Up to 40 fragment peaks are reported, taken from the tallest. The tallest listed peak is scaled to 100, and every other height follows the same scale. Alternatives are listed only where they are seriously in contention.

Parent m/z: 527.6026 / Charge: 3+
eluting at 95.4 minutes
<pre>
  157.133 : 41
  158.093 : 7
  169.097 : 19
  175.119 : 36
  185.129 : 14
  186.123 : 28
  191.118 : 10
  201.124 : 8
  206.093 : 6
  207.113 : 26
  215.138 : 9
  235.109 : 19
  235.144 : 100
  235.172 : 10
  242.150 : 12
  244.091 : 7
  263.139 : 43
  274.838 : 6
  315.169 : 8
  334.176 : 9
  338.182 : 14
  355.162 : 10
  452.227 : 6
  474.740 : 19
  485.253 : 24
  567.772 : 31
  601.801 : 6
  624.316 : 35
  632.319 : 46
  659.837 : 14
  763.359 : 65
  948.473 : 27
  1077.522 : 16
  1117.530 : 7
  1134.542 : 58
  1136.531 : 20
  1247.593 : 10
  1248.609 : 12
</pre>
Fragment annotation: 175.119 = y1 +R, 338.182 = y2 +Y, 485.253 = y3 +F, 632.319 = y4 +F, 763.359 = y5 +M, 948.473 = y6 +K[Carbamidomethyl], 474.740 = y6++, 1077.522 = y7 +E, 1134.542 = y8 +G, 567.772 = y8++, 624.316 = y9++ +L, 659.837 = y10++ +A, 263.139 = b2 +VY, 334.176 = b3 +A, 158.093 = y1-NH3, 235.144 = a2, 157.133 = AL-CO internal, 185.129 = AL internal, 207.113 = YA-CO internal, 235.109 = YA internal, 242.150 = ALG internal, 315.169 = EK[Carbamidomethyl] internal
Peptide: VYALGEK[Carbamidomethyl]MFFYR
Probability: 0.90
Modifications: carbamidomethylation on K7 | Molecular formula: C76H109N17O18S | Mass error: +0.2 ppm | Explained intensity: 79% | Cleavages seen: 10 of 11 | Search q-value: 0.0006 | Protein match: SoxAX cytochrome complex subunit A (soxA, Q1LHT4) | Protein positions: 181-192 | Protein's organism: Cupriavidus metallidurans | Neutral mass: 1579.786 Da

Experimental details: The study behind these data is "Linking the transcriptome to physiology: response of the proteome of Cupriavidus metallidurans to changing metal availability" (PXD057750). Organism of origin: Cupriavidus metallidurans CH34. Conditions of this sample: medium: Tris-buffered mineral salt medium with sodium gluconate. Cleaved with trypsin. MS/MS on Orbitrap Exploris 480, fragmentation by HCD.